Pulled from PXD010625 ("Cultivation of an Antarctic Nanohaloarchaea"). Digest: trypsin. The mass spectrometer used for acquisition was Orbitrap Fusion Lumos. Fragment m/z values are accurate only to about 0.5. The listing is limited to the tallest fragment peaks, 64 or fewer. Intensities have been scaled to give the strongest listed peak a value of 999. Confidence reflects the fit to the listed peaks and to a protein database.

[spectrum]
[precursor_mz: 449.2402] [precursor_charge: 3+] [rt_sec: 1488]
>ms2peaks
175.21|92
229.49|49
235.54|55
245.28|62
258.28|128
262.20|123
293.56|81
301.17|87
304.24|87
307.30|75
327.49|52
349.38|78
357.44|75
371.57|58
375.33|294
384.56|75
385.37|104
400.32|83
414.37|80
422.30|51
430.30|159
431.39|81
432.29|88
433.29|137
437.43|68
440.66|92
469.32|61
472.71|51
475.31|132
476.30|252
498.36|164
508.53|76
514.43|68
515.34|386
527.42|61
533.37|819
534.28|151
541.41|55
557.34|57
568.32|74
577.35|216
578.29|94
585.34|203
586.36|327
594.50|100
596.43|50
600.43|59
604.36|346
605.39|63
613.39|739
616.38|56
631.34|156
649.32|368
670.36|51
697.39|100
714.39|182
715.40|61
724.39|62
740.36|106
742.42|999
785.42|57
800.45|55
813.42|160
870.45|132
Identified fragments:
* 175.21 = y1
* 262.20 = y2
* 307.30 = b5^2
* 375.33 = y3
* 385.37 = b3
* 476.30 = y4
* 498.36 = b4
* 515.34 = y5-18
* 533.37 = y5
* 534.28 = y5 13C
* 577.35 = b11-18^2
* 585.34 = a5
* 586.36 = b11^2
* 596.43 = b5-17
* 604.36 = y6
* 605.39 = y6 13C
* 613.39 = b5
* 724.39 = b6-18
* 742.42 = b6
* 813.42 = b7
* 870.45 = b8
Sequences that fit: {"VRELDEAGTLSR": "99%"}
Molecular formula: C55H96N18O21
Theoretical neutral mass: 1344.6997 Da
Error: -0.7 ppm
Backbone bonds with an ion: 9 of 11
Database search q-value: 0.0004
Stretches of unproven order: V1-E3